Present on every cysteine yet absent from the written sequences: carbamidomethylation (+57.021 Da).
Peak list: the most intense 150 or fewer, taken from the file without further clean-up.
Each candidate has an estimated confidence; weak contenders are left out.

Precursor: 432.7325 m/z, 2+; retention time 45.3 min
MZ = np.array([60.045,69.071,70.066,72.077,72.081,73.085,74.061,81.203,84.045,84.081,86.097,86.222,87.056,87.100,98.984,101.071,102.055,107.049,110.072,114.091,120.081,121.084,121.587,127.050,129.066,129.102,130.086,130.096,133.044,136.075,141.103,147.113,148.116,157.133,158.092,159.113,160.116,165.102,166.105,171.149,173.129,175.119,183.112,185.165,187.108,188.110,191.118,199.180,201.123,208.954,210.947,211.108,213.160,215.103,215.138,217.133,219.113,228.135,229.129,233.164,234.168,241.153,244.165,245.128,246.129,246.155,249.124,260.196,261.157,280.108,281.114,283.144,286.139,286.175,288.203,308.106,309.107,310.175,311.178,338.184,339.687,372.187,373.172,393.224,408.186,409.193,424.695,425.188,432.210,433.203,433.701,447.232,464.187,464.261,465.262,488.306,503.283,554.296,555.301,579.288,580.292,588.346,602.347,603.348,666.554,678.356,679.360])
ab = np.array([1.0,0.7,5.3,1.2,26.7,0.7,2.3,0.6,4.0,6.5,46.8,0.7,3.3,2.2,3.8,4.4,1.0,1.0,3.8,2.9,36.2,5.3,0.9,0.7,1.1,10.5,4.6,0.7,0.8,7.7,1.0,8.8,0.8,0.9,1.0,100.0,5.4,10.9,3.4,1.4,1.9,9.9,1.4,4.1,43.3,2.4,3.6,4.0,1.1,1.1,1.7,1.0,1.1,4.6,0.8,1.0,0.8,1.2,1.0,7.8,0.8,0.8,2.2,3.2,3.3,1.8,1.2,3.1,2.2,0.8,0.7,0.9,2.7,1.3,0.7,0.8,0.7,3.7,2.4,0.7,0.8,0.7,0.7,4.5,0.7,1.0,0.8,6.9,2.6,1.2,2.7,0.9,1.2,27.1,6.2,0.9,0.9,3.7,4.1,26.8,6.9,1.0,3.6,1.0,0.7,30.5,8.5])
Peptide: SVVDAFAR, confident
Mass error: +0.4 ppm; Explained intensity: 60%; Bond coverage: 6 of 7; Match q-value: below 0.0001; Protein's organism: Nasonia vitripennis; Observed mass: 863.450 Da; Order taken from the database: S1-V2
Ion assignments: 60.045 -> a1, 72.081 -> immonium V, 73.085 -> immonium V isotope, 120.081 -> immonium F, 121.084 -> immonium F isotope, 158.092 -> y1-NH3, 159.113 -> a2, 160.116 -> a2 isotope, 175.119 -> y1, 187.108 -> b2, 188.110 -> b2 isotope, 191.118 -> internal AF-CO, 215.103 -> internal VD, 219.113 -> internal AF, 229.129 -> y2-NH3, 246.155 -> y2, 286.139 -> internal VDA, 286.175 -> b3, 393.224 -> y3, 447.232 -> y4-NH3, 464.261 -> y4, 465.262 -> y4 isotope, 579.288 -> y5, 580.292 -> y5 isotope, 678.356 -> y6, 679.360 -> y6 isotope

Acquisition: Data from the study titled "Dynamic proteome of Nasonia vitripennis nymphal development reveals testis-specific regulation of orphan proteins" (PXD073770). Derived from Nasonia vitripennis. Digestion: trypsin. Run on Q Exactive HF.